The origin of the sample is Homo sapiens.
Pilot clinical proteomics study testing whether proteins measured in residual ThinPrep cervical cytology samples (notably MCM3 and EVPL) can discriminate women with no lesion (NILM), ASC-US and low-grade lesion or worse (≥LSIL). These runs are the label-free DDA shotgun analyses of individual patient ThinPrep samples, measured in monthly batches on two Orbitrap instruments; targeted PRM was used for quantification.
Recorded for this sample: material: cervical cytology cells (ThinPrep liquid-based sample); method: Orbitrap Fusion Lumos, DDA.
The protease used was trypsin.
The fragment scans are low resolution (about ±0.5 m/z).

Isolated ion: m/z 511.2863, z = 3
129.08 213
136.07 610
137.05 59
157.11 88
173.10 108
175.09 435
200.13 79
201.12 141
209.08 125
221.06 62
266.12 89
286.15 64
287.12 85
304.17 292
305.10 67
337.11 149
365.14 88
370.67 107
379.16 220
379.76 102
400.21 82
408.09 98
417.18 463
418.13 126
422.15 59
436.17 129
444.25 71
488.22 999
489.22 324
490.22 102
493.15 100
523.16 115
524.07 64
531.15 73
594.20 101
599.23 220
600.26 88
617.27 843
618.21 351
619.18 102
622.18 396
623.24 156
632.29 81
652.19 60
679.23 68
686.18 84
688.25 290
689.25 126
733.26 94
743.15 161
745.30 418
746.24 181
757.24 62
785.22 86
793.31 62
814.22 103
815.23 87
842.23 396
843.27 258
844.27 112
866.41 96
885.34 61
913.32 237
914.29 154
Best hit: RSLSSLDTALAELR (prob. 0.99)
Mods: none
Chemical formula: C64H114N20O23
Precursor error: +0.3 ppm
Share of listed intensity explained: 30%
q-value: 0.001
Measured neutral mass: 1530.837 Da
Ion assignments: 129.08 [a_1] | 157.11 [y_1-H2O] | 175.09 [y_1] | 209.08 [y_3(2+)] | 266.12 [b_5(2+)] | 400.21 [y_3-NH3] | 417.18 [y_3] | 418.13 [y_3+i] | 444.25 [b_4] | 488.22 [y_4] | 489.22 [y_4+i] | 523.16 [b_10(2+)] | 531.15 [b_5] | 688.25 [y_13(2+)]